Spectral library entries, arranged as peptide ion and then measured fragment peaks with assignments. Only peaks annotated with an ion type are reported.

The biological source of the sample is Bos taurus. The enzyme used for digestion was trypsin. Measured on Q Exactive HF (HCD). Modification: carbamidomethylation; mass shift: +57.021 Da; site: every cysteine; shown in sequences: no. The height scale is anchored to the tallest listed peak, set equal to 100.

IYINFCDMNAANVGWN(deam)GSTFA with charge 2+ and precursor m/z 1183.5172
120.08 38 <imm(F)>
136.07 21 <imm(Y)>
159.09 86 <imm(W)>
237.12 69 <y_2>
249.16 75 <a_2>
277.15 100 <b_2>
338.17 21 <y_3>
359.13 14 <int GWN(deam)>
375.20 18 <int INF>
390.24 14 <b_3>
391.20 15 <int YIN>
416.16 14 <int GWN(deam)G>
423.13 15 <int FCD>
504.28 18 <b_4>
537.18 17 <int NFCD>
538.27 24 <int YINF>
597.25 46 <y_6>
651.35 23 <b_5>
783.34 30 <y_7>
840.35 38 <y_8>
926.40 16 <b_7>
1171.50 15 <b_9>
1242.52 30 <b_10>
1526.70 17 <b_13>
Confidence in the match: fairly confident

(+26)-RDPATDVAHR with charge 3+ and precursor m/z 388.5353
110.07 75 <imm(H)>
112.09 9 <imm(R-17)>
156.59 14 <y_2^2+>
158.09 14 <y_1-17>
175.12 100 <y_1>
183.12 9 <b_1>
192.11 11 <y_3^2+>
241.65 12 <y_4^2+>
295.15 8 <y_2-17>
298.15 42 <b_2>
312.18 22 <y_2>
366.19 7 <y_3-17>
383.22 73 <y_3>
395.20 35 <b_3>
438.25 24 <a_4>
466.24 47 <b_4>
482.28 42 <y_4>
549.27 15 <b_5-18>
567.29 10 <b_5>
597.30 39 <y_5>
664.30 8 <b_6-18>
682.31 65 <b_6>
698.35 15 <y_6>
Confidence in the match: fairly confident

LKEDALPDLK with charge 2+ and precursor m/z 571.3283
129.10 96 <y_1-18>
130.09 17 <y_1-17>
147.11 48 <y_1>
242.19 15 <b_2>
260.20 47 <y_2>
472.28 55 <y_4>
514.78 22 <y_9^2+>
557.29 10 <b_5>
771.43 15 <y_7>
882.44 25 <b_8>
883.43 11 <y_8-17>
900.46 100 <y_8>
Confidence in the match: confident